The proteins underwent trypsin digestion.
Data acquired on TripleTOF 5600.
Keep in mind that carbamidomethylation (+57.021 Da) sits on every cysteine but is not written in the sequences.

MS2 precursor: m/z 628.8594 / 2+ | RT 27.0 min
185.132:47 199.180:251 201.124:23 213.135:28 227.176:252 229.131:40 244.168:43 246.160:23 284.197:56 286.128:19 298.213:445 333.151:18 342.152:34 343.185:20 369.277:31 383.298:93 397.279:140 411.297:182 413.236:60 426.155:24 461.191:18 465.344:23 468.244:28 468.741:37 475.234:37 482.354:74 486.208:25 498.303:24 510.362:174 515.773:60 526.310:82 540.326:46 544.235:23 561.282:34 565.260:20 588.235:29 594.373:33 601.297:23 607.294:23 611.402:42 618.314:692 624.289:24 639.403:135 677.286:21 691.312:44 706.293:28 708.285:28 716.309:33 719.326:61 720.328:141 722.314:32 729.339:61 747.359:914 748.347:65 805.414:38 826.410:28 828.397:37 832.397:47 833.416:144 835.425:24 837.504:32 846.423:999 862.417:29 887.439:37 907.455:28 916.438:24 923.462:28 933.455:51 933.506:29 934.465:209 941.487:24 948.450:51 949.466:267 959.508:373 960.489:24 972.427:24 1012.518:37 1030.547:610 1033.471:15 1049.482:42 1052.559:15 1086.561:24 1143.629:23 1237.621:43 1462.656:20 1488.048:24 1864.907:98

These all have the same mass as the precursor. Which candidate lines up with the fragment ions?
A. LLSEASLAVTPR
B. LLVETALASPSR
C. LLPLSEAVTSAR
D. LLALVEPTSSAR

Best fit: D
Matched ions (b and y): 5 for A, 4 for B, 6 for C and 14 for D.

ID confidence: very high, 99%
Peak annotations:
* 846.423 = y8
* 747.359 = y7
* 618.314 = y6
* 1030.547 = y10
* 298.213 = b3
* 959.508 = y9
* 227.176 = b2
* 199.180 = a2
* 411.297 = b4
* 510.362 = b5
* 397.279 = internal LALV
* 639.403 = b6
* 383.298 = a4
* 729.339 = y7-H2O
* 515.773 = y10(2+)
* 413.236 = internal ALVE
* 284.197 = internal ALV
* 611.402 = a6
* 229.131 = y2-NH3
* 1012.518 = y10-H2O
* 837.504 = b8
* 941.487 = y9-H2O
* 246.160 = y2
* 601.297 = y6-NH3
* 1143.629 = y11